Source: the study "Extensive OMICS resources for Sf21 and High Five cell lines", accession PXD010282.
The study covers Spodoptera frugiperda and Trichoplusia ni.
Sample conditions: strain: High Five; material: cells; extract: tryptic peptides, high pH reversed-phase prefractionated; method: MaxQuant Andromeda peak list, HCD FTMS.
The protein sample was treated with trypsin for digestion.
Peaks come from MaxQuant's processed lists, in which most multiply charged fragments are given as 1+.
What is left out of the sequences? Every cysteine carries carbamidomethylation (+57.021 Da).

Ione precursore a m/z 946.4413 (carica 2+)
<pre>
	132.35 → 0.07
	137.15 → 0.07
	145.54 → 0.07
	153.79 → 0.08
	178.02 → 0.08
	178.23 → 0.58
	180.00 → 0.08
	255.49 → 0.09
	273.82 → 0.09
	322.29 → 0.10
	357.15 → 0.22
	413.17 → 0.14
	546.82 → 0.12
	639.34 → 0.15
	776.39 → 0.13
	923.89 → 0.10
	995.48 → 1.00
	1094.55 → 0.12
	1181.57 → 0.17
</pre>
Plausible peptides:
- FSEM[Oxidation]SLSVPAEDILHSN: 90%
Mods: oxidation on M4 | Elemental formula: C81H126N20O30S | Theoretical neutral mass: 1890.8669 Da | Precursor error: +0.6 ppm | Explained intensity: 48% | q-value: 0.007 | Source protein: Regulation of enolase protein 1-like (LOC113505120, A0A7E5WRP3) | Neutral mass: 1890.868 Da | Stretches of unproven order: F1-L6, P9-L14, H15-N17
Peak assignments: 357.15 (y3+), 995.48 (y9+), 1094.55 (y10+), 1181.57 (y11+), 639.34 (internal-PAEDIL)